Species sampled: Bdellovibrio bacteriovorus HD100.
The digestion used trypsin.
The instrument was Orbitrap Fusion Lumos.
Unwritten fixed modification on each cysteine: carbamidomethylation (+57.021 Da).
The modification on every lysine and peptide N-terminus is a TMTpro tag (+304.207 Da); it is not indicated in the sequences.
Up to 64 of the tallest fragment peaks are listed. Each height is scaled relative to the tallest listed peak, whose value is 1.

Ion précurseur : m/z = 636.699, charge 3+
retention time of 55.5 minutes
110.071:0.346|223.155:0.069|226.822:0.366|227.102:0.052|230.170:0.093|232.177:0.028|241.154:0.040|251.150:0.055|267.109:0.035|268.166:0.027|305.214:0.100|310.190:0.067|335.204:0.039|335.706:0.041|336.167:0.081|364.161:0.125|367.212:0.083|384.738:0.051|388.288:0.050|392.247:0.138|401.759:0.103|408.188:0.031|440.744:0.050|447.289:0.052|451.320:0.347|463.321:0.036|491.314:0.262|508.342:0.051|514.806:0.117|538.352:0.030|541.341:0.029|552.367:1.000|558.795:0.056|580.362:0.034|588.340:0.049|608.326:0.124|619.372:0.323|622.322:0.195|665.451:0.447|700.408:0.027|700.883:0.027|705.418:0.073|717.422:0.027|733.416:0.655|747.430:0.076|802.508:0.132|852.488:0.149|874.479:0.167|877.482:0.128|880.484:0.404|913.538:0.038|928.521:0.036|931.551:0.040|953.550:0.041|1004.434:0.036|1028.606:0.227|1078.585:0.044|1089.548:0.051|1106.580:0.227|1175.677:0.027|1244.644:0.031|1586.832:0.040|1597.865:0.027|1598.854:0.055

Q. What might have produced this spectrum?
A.
  SVQNFPEHITK 99%

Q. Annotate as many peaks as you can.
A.
451.32  y1
552.37  y2
665.45  y3
802.51  y4
401.76  y4++
931.55  y5
1028.61  y6
514.81  y6++
1175.68  y7
588.34  y7++
392.25  b1
491.31  b2
619.37  b3
733.42  b4
880.48  b5
1106.58  b7
622.32  b8++
913.54  y5-H2O
700.88  y9-NH3++
1089.55  b7-NH3
463.32  a2
705.42  a4
852.49  a5
1078.59  a7
223.16  internal HI-CO
227.10  internal PE
251.15  internal HI
267.11  internal EH
364.16  internal PEH
110.07  immonium H
305.21  whole tag

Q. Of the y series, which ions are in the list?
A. y1, y2, y3, y4, y5, y6 and y7.

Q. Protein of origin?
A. 3-dehydroquinate synthetase (aroB, Q6MHP3), residues 58 to 68.